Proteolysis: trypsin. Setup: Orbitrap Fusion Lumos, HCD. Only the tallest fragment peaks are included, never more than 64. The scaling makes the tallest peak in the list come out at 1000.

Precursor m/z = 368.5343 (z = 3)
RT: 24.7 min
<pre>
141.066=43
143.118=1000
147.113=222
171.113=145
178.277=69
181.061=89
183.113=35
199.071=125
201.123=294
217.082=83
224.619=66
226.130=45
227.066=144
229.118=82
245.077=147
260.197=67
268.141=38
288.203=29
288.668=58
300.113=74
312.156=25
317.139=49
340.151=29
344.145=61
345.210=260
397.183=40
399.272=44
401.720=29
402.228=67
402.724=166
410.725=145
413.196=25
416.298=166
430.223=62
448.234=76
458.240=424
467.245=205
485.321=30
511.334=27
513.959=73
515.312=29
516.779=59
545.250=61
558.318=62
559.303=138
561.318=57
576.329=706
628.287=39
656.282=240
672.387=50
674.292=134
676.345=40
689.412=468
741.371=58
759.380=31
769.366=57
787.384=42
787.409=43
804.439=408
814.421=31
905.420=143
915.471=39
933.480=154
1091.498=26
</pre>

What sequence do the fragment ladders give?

Precursor: m/z 368.5343; charge: 3+; neutral mass: 1102.581 Da.

Starting from water plus a proton (19.018), the y series reads from the C-terminus:
y1 147.113: +128.095 = K
y2 260.197: +113.084 = L/I
y3 416.298: +156.101 = R
y4 576.329: +160.031 = C(+57.02)
y5 689.412: +113.083 = L/I
y6 804.439: +115.027 = D
y7 933.480: +129.041 = E
From the last y ion to the whole peptide (MH+): 170.11 = a gap (could be A + V, or G + L/I, in either order)

What the steps support is [gap 170.11]EDLC[Carbamidomethyl]RLK; they leave the rest open. L = Leu or Ile.

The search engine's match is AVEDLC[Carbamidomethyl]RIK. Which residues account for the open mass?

AV weighs 170.106, for the gap of 170.11.
Its calculated mass is 1102.580 Da, and the precursor gives 1102.581.

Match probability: 99%
Peak identities:
m/z 143.118: a2
m/z 147.113: y1
m/z 171.113: b2
m/z 201.123: internal VE-CO
m/z 217.082: internal ED-CO
m/z 227.066: internal ED-H2O
m/z 229.118: internal VE
m/z 245.077: internal ED
m/z 260.197: y2
m/z 288.668: y4++
m/z 317.139: internal C[Carbamidomethyl]R
m/z 344.145: internal VED
m/z 345.210: y5++
m/z 399.272: y3-NH3
m/z 402.724: y6++
m/z 416.298: y3
m/z 430.223: internal LC[Carbamidomethyl]R
m/z 458.240: y7-H2O++
m/z 467.245: y7++
m/z 516.779: y8++
m/z 545.250: internal DLC[Carbamidomethyl]R
m/z 558.318: y4-H2O
m/z 559.303: y4-NH3
m/z 576.329: y4
m/z 672.387: y5-NH3
m/z 689.412: y5
m/z 787.409: y6-NH3
m/z 804.439: y6
m/z 915.471: y7-H2O
m/z 933.480: y7